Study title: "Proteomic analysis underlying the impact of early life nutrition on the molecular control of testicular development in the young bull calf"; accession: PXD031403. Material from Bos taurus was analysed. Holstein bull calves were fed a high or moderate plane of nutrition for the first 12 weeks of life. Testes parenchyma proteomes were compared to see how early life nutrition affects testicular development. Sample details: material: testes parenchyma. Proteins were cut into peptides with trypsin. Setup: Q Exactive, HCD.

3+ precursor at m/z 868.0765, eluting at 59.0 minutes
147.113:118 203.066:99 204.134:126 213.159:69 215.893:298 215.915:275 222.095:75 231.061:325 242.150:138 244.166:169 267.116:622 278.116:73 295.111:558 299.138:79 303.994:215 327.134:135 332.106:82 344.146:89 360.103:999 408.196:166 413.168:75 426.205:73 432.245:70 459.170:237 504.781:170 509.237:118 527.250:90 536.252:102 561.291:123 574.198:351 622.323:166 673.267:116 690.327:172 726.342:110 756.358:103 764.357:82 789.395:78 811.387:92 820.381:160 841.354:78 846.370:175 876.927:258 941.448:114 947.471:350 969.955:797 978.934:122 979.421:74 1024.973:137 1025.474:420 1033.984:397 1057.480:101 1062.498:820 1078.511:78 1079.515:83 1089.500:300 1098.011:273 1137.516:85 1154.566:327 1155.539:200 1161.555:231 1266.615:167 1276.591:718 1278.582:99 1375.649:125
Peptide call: MYLQQGELEEEEDERGPTPPVR, 0.90
Chemical formula: C110H172N30O41S
Mass error: +2.3 ppm
Intensity explained: 36%
Backbone bonds with an ion: 8 of 21
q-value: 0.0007
Precursor neutral mass: 2601.208 Da
Order taken from the database: M1-Y2, E9-D13, E14-R22
Peak assignments: 267.116 is a2; 295.111 is b2; 408.196 is b3; 504.781 is y9++; 536.252 is b4; 811.387 is y14-H2O++; 820.381 is y14++; 876.927 is y15++; 941.448 is y16++; 969.955 is y17++; 1024.973 is y18-H2O++; 1025.474 is y18-NH3++; 1033.984 is y18++; 1089.500 is y19-NH3++; 1098.011 is y19++; 1154.566 is y20++